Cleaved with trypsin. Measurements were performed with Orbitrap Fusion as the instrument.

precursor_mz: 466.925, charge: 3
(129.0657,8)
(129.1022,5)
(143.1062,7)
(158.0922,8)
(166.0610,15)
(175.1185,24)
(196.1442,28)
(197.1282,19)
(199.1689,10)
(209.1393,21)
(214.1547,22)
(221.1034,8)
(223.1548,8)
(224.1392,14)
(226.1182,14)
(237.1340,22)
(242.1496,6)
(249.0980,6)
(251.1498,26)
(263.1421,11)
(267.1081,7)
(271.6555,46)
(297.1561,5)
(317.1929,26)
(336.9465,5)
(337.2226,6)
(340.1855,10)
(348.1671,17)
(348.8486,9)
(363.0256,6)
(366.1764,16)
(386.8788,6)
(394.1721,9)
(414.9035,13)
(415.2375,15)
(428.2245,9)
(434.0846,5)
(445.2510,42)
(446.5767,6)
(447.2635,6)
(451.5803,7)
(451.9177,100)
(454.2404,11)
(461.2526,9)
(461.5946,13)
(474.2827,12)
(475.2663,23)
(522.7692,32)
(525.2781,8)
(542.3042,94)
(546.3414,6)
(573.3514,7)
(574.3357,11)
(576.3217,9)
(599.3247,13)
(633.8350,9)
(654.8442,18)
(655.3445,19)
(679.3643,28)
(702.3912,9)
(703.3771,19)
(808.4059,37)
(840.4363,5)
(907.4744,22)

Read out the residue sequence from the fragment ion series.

Taking the precursor at m/z 466.925 with its charge of 3+, we get a neutral mass of 1397.753 Da.

The y series goes from the C-terminus, and its starting value is water plus a proton (19.018):
y1 175.1185: +156.1007 = R
y3 317.1929: +142.0744 = maybe A + A
y4 445.2510: +128.0581 = Q
y5 542.3042: +97.0532 = P
y6 679.3643: +137.0601 = H
y7 808.4059: +129.0416 = E
y8 907.4744: +99.0685 = V
Subtracting the last y ion from MH+: 491.29 = an unread stretch

Putting the steps together: {491.29}VEHPQ{142.0744}R. This is not a full sequence.

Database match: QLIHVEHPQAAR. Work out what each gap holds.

QLIH weighs 491.286, for the gap of 491.29.
AA weighs 142.074, for the gap of 142.0744.
The whole peptide comes to 1397.753 Da, against 1397.753 measured.

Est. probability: 0.99
Assignments:
175.1185  y1
317.1929  y3
445.2510  y4
542.3042  y5
271.6555  y5^2
679.3643  y6
340.1855  y6^2
808.4059  y7
907.4744  y8
454.2404  y8^2
522.7692  y9^2
348.8486  y9^3
242.1496  b2
158.0922  y1-NH3
428.2245  y4-NH3
525.2781  y5-NH3
263.1421  y5-NH3^2
224.1392  b2-H2O
337.2226  b3-H2O
474.2827  b4-H2O
475.2663  b4-NH3
573.3514  b5-H2O
574.3357  b5-NH3
702.3912  b6-H2O
703.3771  b6-NH3
840.4363  b7-NH3
214.1547  a2
461.2526  parent-NH3^3
209.1393  internal HV-CO
223.1548  internal IH-CO
226.1182  internal PQ
237.1340  internal HV
249.0980  internal EH-H2O
251.1498  internal IH
267.1081  internal EH
297.1561  internal PQA
348.1671  internal HVE-H2O
366.1764  internal HVE